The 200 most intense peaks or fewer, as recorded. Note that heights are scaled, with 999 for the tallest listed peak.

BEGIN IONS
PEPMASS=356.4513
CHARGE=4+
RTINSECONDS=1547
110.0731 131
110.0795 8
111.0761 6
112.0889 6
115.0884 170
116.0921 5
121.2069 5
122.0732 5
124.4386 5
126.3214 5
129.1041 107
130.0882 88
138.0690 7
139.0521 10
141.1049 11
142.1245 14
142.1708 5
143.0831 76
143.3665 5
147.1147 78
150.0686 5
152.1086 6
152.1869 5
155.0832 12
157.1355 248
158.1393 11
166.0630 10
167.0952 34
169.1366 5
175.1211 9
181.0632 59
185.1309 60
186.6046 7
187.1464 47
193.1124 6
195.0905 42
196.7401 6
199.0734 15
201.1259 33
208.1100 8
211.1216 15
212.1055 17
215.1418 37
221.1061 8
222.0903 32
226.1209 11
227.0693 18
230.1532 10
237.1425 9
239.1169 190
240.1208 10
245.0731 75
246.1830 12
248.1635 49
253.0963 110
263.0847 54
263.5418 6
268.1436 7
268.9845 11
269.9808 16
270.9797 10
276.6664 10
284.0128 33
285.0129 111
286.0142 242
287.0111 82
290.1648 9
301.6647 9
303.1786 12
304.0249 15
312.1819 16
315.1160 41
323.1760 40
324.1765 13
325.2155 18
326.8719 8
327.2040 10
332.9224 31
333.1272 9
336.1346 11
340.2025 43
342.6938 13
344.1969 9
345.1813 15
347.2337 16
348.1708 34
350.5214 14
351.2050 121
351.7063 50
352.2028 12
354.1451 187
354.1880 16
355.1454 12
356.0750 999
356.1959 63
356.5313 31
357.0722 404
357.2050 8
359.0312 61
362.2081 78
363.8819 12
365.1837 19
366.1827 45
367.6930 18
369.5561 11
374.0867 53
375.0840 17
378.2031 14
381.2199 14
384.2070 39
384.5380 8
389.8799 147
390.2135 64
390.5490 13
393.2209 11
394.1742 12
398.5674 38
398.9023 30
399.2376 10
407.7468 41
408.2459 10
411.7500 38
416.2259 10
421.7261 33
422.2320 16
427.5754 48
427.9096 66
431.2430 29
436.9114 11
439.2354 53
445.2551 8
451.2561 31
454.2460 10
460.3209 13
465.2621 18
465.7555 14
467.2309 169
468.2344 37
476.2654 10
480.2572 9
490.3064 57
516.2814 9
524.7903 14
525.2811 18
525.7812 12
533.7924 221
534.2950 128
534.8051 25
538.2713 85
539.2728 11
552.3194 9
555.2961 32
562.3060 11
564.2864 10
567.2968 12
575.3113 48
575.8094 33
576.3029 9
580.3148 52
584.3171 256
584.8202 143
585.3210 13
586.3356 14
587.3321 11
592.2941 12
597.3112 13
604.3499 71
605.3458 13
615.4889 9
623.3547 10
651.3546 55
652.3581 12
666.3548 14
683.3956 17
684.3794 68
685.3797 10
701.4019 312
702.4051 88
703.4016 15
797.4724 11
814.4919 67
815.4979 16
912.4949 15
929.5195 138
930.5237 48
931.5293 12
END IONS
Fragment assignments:
110.0731 → imm. H
111.0761 → imm. H isotope
115.0884 → a2
116.0921 → a2 isotope
129.1041 → y1-H2O
130.0882 → y1-NH3
143.0831 → b2
147.1147 → y1
157.1355 → internal AI-CO
158.1393 → internal AI-CO isotope
185.1309 → internal AI
187.1464 → internal IT-CO
211.1216 → internal TH-CO
212.1055 → internal PN
215.1418 → internal IT
221.1061 → internal TH-H2O
230.1532 → y2-H2O
237.1425 → y4-NH3 2+
239.1169 → internal TH
240.1208 → internal TH isotope
248.1635 → y2
253.0963 → internal HD
336.1346 → internal THD-H2O
340.2025 → internal PNK
342.6938 → y6-NH3 2+
344.1969 → y3-H2O
345.1813 → y3-NH3
351.2050 → y6 2+
351.7063 → y6 2+ isotope
352.2028 → internal ITH
354.1451 → internal THD
355.1454 → internal THD isotope
362.2081 → y3
366.1827 → internal HDI
389.8799 → y10 3+
390.2135 → y10 3+ isotope
390.5490 → y10 3+ 2nd isotope
407.7468 → y7 2+
408.2459 → y7 2+ isotope
427.5754 → y11 3+
427.9096 → y11 3+ isotope
451.2561 → y12 3+
454.2460 → internal PNKN
465.2621 → y8 2+
467.2309 → internal ITHD
468.2344 → internal ITHD isotope
476.2654 → b5-H2O
490.3064 → y4
524.7903 → y9-H2O 2+
525.2811 → y9-NH3 2+
525.7812 → y9-NH3 2+ isotope
533.7924 → y9 2+
534.2950 → y9 2+ isotope
555.2961 → internal PNKNT
575.3113 → y10-H2O 2+
575.8094 → y10-H2O 2+ isotope
584.3171 → y10 2+
584.8202 → y10 2+ isotope
585.3210 → y10 2+ 2nd isotope
586.3356 → y5-H2O
604.3499 → y5
683.3956 → y6-H2O
684.3794 → y6-NH3
685.3797 → y6-NH3 isotope
701.4019 → y6
702.4051 → y6 isotope
814.4919 → y7
815.4979 → y7 isotope
912.4949 → y8-NH3
929.5195 → y8
930.5237 → y8 isotope
931.5293 → y8 2nd isotope
Call: AAITHDIPNKNTK - confident, 99%
Elemental formula: C61H103N19O20
Precursor error: +9.4 ppm
Protein match: Golgin-45 (BLZF1, Q9H2G9)
Protein positions: 86-98
Protein's organism: Homo sapiens

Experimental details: The biological source of the sample is Homo sapiens. Protease: trypsin. Which fragmentation method? HCD.